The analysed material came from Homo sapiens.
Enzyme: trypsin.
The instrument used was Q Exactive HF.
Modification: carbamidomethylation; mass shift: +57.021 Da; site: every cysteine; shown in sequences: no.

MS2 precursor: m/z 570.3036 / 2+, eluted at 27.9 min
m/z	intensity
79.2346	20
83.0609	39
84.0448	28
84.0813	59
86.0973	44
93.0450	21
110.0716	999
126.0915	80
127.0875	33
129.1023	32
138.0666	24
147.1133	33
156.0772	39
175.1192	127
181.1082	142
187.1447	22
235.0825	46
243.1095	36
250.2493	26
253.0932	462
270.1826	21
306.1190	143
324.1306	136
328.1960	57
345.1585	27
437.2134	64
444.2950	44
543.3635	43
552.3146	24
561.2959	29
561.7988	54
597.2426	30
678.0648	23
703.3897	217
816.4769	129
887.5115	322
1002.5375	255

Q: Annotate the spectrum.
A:
175.1192: y1 +R
444.2950: y3 +VK[Acetyl]
543.3635: y4 +V
703.3897: y5 +C
816.4769: y6 +L
887.5115: y7 +A
1002.5375: y8 +D
253.0932: b2 +HD
324.1306: b3 +A
437.2134: b4 +L
597.2426: b5 +C
328.1960: y2-NH3
235.0825: b2-H2O
306.1190: b3-H2O
561.2959: prec-H2O^2+
561.7988: prec-NH3^2+
270.1826: VK[Acetyl] internal
345.1585: ALC internal
86.0973: imm. L/I
110.0716: imm. H
126.0915: imm. K(ac)-NH3

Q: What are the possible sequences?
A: HDALCVVK[Acetyl]R
ID confidence: 0.99

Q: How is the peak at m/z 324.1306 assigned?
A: The ion b3 gives the peak at m/z 324.1306; it corresponds to the first 3 residues (HDA), charge 1+.

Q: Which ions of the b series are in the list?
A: b2, b3, b4 and b5.

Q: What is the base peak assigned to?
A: m/z: 110.0716 | Ion: imm. H | Description: the immonium ion of histidine